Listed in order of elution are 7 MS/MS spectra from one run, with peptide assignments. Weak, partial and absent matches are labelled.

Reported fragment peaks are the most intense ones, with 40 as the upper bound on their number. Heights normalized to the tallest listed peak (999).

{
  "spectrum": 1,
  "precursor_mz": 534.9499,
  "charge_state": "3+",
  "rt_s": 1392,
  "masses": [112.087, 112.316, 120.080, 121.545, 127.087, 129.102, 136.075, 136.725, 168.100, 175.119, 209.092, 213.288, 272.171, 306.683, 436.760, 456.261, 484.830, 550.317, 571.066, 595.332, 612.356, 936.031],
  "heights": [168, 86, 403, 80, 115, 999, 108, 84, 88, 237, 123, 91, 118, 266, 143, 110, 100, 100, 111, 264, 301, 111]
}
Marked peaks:
mz,ion
175.119,y1
272.171,y2
612.356,y5
306.683,y5^2
436.760,y7^2
595.332,y5-NH3
112.087,Imm-R-NH3
120.080,Imm-F
Candidates:
1. KNQGTSDFLPSRPR [probable]
Share of listed intensity explained: 45% | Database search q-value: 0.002 | Source protein: Protein-lysine 6-oxidase (Lox, P16636) | Termini: one end was not made by the enzyme

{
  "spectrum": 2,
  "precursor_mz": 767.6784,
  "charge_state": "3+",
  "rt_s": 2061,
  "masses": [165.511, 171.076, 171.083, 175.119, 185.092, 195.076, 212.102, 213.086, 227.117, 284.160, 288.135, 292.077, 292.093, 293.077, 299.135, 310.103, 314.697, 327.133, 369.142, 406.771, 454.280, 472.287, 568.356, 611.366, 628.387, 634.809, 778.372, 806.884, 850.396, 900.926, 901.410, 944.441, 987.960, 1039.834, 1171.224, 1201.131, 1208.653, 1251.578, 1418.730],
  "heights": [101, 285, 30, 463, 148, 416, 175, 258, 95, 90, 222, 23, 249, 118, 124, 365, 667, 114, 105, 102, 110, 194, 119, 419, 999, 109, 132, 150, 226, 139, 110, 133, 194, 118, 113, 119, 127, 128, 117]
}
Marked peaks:
mz,ion
175.119,y1
628.387,y5
314.697,y5^2
634.809,y10^2
778.372,y12^2
806.884,y13^2
850.396,y14^2
900.926,y15^2
944.441,y16^2
987.960,y17^2
212.102,b2
327.133,b3
611.366,y5-NH3
1251.578,y10-NH3
195.076,b2-NH3
310.103,b3-NH3
299.135,a3
185.092,PD-CO internal
213.086,PD internal
288.135,PW[+3.9949] internal
454.280,PTVR internal
Candidates:
1. NPDSSTSGPW[+3.9949]C[+57.0215]YTTDPTVRR [probable]
Share of listed intensity explained: 72% | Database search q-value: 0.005 | Source protein: Prothrombin (F2, P18292)

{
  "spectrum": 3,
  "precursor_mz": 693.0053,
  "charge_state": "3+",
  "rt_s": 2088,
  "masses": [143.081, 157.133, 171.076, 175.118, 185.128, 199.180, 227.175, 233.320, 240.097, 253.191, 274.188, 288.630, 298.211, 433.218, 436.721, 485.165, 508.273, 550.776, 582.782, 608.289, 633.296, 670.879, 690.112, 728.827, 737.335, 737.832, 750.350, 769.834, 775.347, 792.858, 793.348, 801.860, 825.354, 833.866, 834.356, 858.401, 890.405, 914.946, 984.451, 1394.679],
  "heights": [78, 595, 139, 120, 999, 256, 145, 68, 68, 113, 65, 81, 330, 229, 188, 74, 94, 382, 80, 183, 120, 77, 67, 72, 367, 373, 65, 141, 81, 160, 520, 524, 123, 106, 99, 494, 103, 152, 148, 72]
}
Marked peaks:
mz,ion
175.118,y1
433.218,y4
633.296,y6
582.782,y10^2
769.834,y14^2
833.866,y15^2
890.405,y16^2
185.128,b2
298.211,b3
550.776,y10-CH4SO^2
737.832,y14-CH4SO^2
801.860,y15-CH4SO^2
825.354,y15-NH3^2
858.401,y16-CH4SO^2
157.133,a2
Candidates:
1. ALLIQGSN[+0.9840]DVEM[+15.9949]RAEGNSR [likely]

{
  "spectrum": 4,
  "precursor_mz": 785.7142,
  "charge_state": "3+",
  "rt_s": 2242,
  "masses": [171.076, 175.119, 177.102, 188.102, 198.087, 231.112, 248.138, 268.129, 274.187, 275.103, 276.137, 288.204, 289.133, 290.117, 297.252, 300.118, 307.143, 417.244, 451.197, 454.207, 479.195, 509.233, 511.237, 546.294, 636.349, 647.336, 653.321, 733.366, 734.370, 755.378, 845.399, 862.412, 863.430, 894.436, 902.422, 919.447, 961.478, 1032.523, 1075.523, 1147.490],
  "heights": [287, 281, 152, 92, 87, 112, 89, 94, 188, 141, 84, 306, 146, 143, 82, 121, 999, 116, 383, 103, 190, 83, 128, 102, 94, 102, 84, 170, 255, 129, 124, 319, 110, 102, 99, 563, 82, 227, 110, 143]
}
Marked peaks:
mz,ion
175.119,y1
288.204,y2
417.244,y3
546.294,y4
647.336,y5
734.370,y6
919.447,y8
1032.523,y9
733.366,b6
862.412,b7
961.478,b8
1075.523,b9
845.399,y7-NH3
902.422,y8-NH3
Candidates:
1. LGQYRN[+0.9840]EVNTM[+15.9949]LGQSTEELR [likely]
2. LGQ[+0.9840]YRNEVNTM[+15.9949]LGQSTEELR [unlikely]
The site of the modification is ambiguous.

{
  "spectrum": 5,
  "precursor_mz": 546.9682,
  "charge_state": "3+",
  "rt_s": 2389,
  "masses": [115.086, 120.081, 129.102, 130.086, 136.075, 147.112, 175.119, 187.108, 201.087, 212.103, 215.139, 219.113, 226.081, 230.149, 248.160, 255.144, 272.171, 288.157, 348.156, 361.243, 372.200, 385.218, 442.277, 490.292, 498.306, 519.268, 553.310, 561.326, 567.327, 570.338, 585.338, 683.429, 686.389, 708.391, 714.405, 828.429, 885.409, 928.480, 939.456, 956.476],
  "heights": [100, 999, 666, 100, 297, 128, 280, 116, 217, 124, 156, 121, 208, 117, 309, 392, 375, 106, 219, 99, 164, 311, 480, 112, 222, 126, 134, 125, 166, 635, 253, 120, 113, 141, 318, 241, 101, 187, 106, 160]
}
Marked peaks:
mz,ion
175.119,y1
272.171,y2
442.277,y4
570.338,y5
683.429,y6
385.218,b3
498.306,b4
585.338,b5
828.429,b7
956.476,b8
255.144,y2-NH3
553.310,y5-NH3
519.268,y9-NH3^2
567.327,b5-H2O
939.456,b8-NH3
928.480,a8
Candidates:
1. RLDLSENQIQGIPR [confident]
Share of listed intensity explained: 45% | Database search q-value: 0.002 | Source protein: Slit homolog 3 protein (Slit3, O88280) | Termini: one end was not made by the enzyme

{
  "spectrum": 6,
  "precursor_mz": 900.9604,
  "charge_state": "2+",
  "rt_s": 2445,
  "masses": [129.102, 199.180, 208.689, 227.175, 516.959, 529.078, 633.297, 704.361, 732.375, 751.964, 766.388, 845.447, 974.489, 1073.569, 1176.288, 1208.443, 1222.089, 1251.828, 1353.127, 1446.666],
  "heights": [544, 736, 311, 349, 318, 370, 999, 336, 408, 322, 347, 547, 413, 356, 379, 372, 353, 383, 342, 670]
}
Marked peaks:
mz,ion
633.297,y6
732.375,y7
845.447,y8
974.489,y9
1073.569,y10
1446.666,y14
227.175,b2
199.180,a2
Candidates:
1. ILQGSNDVELVAEGNSR [probable]
Share of listed intensity explained: 51% | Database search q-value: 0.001 | Source protein: Collagen alpha-2(I) chain (Col1a2, P02466) | Termini: one end was not made by the enzyme

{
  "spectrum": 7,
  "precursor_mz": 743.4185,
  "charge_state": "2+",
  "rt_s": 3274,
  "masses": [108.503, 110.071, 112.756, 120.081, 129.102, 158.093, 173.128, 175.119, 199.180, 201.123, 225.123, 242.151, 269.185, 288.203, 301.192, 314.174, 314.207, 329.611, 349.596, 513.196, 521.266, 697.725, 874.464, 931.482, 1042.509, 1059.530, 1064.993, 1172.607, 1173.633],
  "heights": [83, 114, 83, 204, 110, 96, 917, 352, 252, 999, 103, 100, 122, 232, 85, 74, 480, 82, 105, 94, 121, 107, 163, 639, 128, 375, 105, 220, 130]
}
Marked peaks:
mz,ion
175.119,y1
288.203,y2
874.464,y7
931.482,y8
201.123,b2
314.207,b3
158.093,y1-NH3
1042.509,y9-NH3
521.266,y9-H2O^2
173.128,a2
242.151,LQ internal
Candidates:
1. SLLLQGSNE[+14.0157]IELR [possible]
2. SLLLQGSNEIE[+14.0157]LR [possible]
The site of the modification is ambiguous.
Source protein: Collagen alpha-1(I) chain (Col1a1, P02454)

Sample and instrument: Sample: Rattus rattus. Exploratory bottom-up proteomics of rat limb bones to see how post-mortem conditions affect bone protein decay over short forensic timescales. Whole carcasses and excised fleshed limbs were exposed on a plastic surface, and defleshed bones were buried in soil. Samples were retrieved at intervals over 28 weeks, with 0-week controls. Experimental condition: material: limb bone; extract: acid-insoluble guanidine hydrochloride extract. Proteolytic enzyme: trypsin. The data come from Q Exactive HF.